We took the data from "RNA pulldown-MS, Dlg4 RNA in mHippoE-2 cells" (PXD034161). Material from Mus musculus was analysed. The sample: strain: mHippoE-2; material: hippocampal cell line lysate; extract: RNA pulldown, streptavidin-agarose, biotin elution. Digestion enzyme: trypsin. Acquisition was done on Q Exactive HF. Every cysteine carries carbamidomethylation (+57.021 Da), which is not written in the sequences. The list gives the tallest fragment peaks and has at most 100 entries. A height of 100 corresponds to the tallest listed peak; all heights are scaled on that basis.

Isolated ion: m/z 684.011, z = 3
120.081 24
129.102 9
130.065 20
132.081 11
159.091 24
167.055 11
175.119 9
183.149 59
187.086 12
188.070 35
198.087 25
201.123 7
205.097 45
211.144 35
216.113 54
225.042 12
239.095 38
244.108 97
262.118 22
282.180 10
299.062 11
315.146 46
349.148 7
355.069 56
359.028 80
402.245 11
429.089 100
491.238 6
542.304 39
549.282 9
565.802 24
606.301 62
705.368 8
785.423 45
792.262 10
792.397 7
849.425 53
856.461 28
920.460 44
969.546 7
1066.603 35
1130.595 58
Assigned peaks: y1 +R at 175.119 | y4 +GVA at 402.245 | y5 +M(ox) at 549.282 | y6 +G at 606.301 | y7 +V at 705.368 | y8 +S at 792.397 | y9 +G at 849.425 | y10 +A at 920.460 | y12 +PI at 1130.595 | y12^2 at 565.802 | b2 +GW at 244.108 | b3 +A at 315.146 | y6-64 at 542.304 | y9-64 at 785.423 | y10-64 at 856.461 | y11-64 at 969.546 | y12-64 at 1066.603 | a2 at 216.113 | LP-28 internal at 183.149 | SL internal at 201.123 | FG internal at 205.097 | LP internal at 211.144 | PIA internal at 282.180 | immonium F at 120.081 | immonium W at 159.091
Peptide candidates:
#1 GWAFGSNSLPIAGSVGM(ox)GVAR | confident
Mods: oxidation on M17
Molecular formula: C90H140N26O27S
Theoretical neutral mass: 2049.0102 Da
Share of listed intensity explained: 64%
Bonds covered: 11 of 20
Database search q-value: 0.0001
Taxon: Mus musculus
Neutral mass: 2049.011 Da